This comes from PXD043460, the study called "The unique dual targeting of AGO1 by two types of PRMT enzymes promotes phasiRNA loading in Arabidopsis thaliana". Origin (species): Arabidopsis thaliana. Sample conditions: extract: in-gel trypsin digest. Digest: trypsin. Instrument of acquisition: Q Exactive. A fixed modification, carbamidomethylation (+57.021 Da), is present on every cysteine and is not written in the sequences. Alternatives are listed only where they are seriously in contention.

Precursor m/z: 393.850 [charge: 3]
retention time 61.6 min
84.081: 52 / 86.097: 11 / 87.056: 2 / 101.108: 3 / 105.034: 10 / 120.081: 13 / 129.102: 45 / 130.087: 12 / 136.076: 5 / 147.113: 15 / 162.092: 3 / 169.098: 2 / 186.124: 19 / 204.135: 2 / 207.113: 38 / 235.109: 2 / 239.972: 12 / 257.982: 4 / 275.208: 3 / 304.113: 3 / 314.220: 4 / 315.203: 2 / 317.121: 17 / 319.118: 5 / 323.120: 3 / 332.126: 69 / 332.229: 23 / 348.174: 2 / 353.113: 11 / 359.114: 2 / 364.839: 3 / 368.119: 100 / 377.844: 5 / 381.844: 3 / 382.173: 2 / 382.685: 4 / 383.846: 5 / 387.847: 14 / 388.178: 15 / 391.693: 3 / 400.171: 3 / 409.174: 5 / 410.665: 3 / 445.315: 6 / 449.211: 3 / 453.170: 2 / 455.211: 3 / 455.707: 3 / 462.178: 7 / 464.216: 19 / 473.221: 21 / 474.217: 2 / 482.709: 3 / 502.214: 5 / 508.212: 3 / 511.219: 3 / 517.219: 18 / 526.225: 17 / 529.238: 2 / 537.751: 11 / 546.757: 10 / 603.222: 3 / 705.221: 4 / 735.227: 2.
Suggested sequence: SFYSPDIGKK plus a calcium ion in place of two protons (+37.947 Da), site not determined
Assignment confidence: 90%
Alternative assignments: none
Precursor neutral mass: 1178.528 Da
What each peak is: y1 +K at 147.11, y2 +K at 275.21, y3 +G at 332.23, y4 +I at 445.32, y6²⁺ +PD(ca) at 348.17, y7²⁺ +S at 391.69, y8²⁺ +Y at 473.22, y9²⁺ +F at 546.76, y9³⁺ at 364.84, b2 +SF at 235.11, b6 at 735.23, b9²⁺ +IGK at 517.22, y1-H2O at 129.10, y1-NH3 at 130.09, y3-H2O at 314.22, y3-NH3 at 315.20, y7-H2O²⁺ at 382.69, y8-H2O²⁺ at 464.22, y9-H2O²⁺ at 537.75, b9-H2O²⁺ at 508.21, a2 at 207.11, precursor-H2O³⁺ at 387.85, precursor-NH3³⁺ at 388.18, imm K-NH3 at 84.08, imm L/I at 86.10, imm K at 101.11, imm F at 120.08, imm Y at 136.08